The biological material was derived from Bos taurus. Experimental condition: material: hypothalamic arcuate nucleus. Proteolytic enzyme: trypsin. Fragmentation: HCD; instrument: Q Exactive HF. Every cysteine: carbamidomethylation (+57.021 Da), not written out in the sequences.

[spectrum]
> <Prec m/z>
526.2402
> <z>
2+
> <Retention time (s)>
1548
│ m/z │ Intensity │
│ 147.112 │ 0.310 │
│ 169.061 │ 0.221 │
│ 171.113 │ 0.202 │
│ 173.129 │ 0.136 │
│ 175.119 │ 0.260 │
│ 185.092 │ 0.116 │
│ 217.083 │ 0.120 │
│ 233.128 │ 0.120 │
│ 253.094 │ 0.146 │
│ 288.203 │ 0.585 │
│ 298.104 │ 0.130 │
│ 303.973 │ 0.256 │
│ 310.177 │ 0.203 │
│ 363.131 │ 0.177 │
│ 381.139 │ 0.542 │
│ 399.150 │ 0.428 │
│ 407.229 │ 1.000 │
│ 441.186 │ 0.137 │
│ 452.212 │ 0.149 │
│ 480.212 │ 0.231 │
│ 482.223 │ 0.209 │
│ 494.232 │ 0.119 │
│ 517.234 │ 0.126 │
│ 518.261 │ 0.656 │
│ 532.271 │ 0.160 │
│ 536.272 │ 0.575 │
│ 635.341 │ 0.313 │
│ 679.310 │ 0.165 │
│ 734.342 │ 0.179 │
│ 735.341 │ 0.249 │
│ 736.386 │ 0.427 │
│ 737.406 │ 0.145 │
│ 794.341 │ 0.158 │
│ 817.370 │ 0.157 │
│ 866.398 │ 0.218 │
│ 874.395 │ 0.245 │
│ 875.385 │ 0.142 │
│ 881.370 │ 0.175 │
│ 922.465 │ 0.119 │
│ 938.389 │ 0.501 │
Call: LGSDM(+15.99)EDLR
Assignment confidence: very high, 99%
Also possible: none in contention
Theoretical neutral mass: 1050.4652 Da
Explained intensity: 27%
Cleavages seen: 7 of 8
Assignments: 175.119 is y1, 288.203 is y2, 532.271 is y4, 679.310 is y5, 794.341 is y6, 881.370 is y7, 441.186 is y7²⁺, 938.389 is y8, 171.113 is b2, 817.370 is y7-CH4SO, 874.395 is y8-CH4SO, 517.234 is parent-H2O²⁺